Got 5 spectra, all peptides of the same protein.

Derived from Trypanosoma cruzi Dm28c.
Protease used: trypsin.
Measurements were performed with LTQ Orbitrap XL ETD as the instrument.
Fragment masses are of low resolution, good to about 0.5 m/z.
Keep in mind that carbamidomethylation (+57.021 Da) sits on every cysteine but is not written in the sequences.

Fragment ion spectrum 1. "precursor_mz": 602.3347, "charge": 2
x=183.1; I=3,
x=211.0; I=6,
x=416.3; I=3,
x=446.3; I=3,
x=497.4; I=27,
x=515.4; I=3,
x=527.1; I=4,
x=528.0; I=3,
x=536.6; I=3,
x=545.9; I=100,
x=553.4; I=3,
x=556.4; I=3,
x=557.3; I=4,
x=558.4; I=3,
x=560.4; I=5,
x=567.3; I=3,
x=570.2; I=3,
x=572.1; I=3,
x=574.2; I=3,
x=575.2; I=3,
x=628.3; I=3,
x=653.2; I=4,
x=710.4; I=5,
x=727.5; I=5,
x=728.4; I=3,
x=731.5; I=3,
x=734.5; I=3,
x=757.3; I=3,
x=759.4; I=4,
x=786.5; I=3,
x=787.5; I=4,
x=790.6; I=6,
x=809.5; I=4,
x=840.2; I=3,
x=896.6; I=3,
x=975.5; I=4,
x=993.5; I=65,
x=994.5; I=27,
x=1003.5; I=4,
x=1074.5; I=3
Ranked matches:
1. LPPSVDTYALK, near certain, 99%
Ion assignments: 183.1 a2, 211.0 b2, 497.4 y9++, 545.9 y10++, 809.5 y7, 896.6 y8, 975.5 y9-H2O, 993.5 y9, 994.5 y9 isotope

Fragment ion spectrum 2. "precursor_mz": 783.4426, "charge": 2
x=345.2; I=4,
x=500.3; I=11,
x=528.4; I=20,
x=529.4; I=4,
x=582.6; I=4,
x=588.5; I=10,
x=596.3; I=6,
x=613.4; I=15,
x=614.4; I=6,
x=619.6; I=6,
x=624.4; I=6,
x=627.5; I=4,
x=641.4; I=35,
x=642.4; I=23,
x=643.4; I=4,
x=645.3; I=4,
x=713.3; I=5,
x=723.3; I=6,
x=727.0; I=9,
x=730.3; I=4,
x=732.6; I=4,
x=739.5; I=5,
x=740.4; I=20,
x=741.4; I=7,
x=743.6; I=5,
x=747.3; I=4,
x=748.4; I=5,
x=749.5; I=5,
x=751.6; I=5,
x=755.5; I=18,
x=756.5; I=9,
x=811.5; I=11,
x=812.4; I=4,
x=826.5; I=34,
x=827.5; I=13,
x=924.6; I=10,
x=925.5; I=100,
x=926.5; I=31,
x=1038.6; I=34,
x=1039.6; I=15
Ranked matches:
1. LYNHIVAINPAAAAK, near certain, 99%
Ion assignments: 500.3 a4, 528.4 y6 or b4, 588.5 y12++, 613.4 a5, 641.4 b5, 642.4 y7, 643.4 y7 isotope, 645.3 y13++, 723.3 b6-NH3, 727.0 y14++, 740.4 b6, 741.4 b6 isotope, 755.5 y8, 756.5 y8 isotope, 811.5 b7, 812.4 b7 isotope, 826.5 y9, 827.5 y9 isotope, 924.6 b8, 925.5 y10, 926.5 y10 isotope, 1038.6 y11, 1039.6 y11 isotope

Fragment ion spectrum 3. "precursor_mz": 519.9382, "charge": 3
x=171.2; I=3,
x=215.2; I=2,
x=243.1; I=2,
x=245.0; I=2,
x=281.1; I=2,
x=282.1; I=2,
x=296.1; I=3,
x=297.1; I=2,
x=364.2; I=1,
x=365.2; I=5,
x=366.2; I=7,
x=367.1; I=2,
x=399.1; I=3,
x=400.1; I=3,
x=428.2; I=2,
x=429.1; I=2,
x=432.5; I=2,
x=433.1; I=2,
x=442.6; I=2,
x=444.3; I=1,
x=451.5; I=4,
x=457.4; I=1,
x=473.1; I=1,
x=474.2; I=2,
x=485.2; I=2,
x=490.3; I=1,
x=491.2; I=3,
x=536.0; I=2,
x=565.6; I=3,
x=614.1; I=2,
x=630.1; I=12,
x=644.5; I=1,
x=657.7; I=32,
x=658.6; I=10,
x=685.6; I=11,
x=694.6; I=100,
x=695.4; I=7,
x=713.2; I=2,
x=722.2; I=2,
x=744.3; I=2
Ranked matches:
1. AVEELDEKESPLAK, near certain, 99%
Ion assignments: 171.2 b2, 451.5 y8++, 565.6 y10++, 630.1 y11++, 657.7 b6, 658.6 b6 isotope, 685.6 y12-H2O++, 694.6 y12++, 744.3 y13++

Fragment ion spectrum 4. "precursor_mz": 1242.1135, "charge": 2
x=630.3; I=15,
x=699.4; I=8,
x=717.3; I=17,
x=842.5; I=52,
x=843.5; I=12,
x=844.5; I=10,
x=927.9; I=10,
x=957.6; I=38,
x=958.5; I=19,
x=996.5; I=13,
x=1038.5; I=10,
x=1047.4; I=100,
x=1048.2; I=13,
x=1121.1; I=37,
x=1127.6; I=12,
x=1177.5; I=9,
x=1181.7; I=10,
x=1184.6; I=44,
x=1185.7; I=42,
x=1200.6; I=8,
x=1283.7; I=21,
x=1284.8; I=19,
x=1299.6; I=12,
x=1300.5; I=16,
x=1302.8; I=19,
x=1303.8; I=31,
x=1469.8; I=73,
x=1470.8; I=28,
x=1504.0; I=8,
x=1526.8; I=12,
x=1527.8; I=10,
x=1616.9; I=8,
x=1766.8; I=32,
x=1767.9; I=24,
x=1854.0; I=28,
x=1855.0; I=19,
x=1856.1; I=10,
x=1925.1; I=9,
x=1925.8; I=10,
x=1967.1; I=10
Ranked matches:
1. [Acetyl]-SNFPAASPSIWVGGLDPNLNEQK, near certain, 99%
Ion assignments: 630.3 b6, 699.4 b7-H2O, 717.3 b7, 842.5 y7, 843.5 y7 isotope, 957.6 y8, 958.5 y8 isotope, 996.5 b10-H2O, 1047.4 y20++, 1127.6 y10, 1177.5 y22++, 1184.6 y11, 1200.6 b11, 1283.7 y12, 1284.8 y12 isotope, 1299.6 b12, 1469.8 y13, 1470.8 y13 isotope, 1526.8 b15, 1527.8 b15 isotope, 1766.8 y16, 1767.9 y16 isotope, 1854.0 y17, 1855.0 y17 isotope, 1925.1 y18

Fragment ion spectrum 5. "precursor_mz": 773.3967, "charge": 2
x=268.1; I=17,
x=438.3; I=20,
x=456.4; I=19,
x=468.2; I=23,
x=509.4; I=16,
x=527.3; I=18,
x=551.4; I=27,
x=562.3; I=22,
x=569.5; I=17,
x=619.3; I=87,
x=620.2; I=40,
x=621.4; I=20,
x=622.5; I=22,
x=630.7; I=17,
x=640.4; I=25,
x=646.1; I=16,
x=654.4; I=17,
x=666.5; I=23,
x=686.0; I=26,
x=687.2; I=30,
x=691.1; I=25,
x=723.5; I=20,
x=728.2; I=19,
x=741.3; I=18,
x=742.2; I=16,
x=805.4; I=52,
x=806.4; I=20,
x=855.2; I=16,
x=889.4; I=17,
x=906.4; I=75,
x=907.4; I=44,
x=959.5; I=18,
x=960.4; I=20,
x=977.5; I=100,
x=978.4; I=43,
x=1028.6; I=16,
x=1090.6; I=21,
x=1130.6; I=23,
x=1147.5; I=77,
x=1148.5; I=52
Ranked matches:
1. LTAIGLATNENGESR, near certain, 99%
Ion assignments: 268.1 b3-H2O, 438.3 b5-H2O, 456.4 b5, 551.4 b6-H2O, 562.3 y5, 569.5 b6, 622.5 b7-H2O, 630.7 y12++, 640.4 b7, 666.5 y13++, 691.1 y6, 723.5 b8-H2O, 741.3 b8, 805.4 y7, 806.4 y7 isotope, 889.4 y8-NH3, 906.4 y8, 907.4 y8 isotope, 959.5 y9-H2O, 960.4 y9-NH3, 977.5 y9, 978.4 y9 isotope, 1090.6 y10, 1130.6 y11-NH3, 1147.5 y11, 1148.5 y11 isotope

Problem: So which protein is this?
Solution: Polyadenylate-binding protein (TCDM_00069, V5DUJ1).

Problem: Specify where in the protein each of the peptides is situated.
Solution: SNFPAASPSIWVGGLDPNLNEQK (2-24), LPPSVDTYALK (103-113), LTAIGLATNENGESR (122-136), AVEELDEKESPLAK (240-253), LYNHIVAINPAAAAK (496-510).

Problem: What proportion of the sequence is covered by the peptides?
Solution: 78 of 550 amino acid residues (14%).